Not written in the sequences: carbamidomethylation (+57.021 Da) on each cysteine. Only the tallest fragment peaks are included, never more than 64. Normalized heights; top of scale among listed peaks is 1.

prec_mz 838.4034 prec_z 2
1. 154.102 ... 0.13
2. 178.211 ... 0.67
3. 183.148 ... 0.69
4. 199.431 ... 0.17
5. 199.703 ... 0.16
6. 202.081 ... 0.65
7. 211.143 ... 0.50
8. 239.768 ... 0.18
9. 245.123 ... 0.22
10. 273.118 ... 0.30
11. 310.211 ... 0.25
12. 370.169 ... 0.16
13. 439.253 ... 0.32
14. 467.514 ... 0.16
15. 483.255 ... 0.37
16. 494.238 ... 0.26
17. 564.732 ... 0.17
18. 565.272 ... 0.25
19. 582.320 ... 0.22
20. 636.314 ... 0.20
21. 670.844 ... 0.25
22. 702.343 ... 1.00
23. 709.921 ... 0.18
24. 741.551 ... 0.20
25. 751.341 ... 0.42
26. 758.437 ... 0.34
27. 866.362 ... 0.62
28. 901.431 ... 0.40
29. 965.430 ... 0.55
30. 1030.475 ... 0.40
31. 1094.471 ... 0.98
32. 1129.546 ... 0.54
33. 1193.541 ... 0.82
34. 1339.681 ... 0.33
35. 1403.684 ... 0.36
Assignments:
m/z 183.148: int PI-CO
m/z 202.081: b3
m/z 211.143: int PI
m/z 245.123: a4
m/z 273.118: b4
m/z 310.211: int PIV
m/z 370.169: b5
m/z 439.253: int PIVE
m/z 483.255: b6
m/z 494.238: y4
m/z 565.272: y5
m/z 582.320: b7
m/z 636.314: y6
m/z 702.343: y13++
m/z 751.341: y7
m/z 866.362: y8
m/z 901.431: y9-CH4SO
m/z 965.430: y9
m/z 1030.475: y10-CH4SO
m/z 1094.471: y10
m/z 1129.546: y11-CH4SO
m/z 1193.541: y11
m/z 1339.681: y13-CH4SO
m/z 1403.684: y13
Sequence: SGGAPIVEVDDAATAM(ox)R
Match probability: 99%
Other possibilities: none
Modified residues: oxidation on M16
Formula: C68H114N20O27S
Monoisotopic mass: 1674.7883 Da
Explained intensity: 80%
Cleavages seen: 11 of 16
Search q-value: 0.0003
Protein: Fatty acid synthase (MSMEI_4637, I7GCU8)
Location: 1027-1043
Organism: Mycolicibacterium smegmatis
Neutral mass: 1674.792 Da
Order not fixed by the main ion series: S1-G3, T14-R17

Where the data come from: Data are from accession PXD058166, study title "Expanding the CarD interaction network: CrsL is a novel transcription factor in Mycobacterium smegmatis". The sample comes from Mycolicibacterium smegmatis. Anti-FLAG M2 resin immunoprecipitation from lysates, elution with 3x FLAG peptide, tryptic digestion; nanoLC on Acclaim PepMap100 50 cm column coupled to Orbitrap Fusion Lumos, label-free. Sample details: material: cells; genotype: ApeB-FLAG; treatment: anhydrotetracycline induction; dose: 10 ng/mL anhydrotetracycline; time: exponential phase (6 h); medium: Middlebrook 7H9 with 0.2% glycerol and 0.05% Tween 80; extract: anti-FLAG immunoprecipitation eluate. Proteolytic enzyme: trypsin. The measurements used Orbitrap Fusion Lumos as the mass spectrometer and HCD for fragmentation.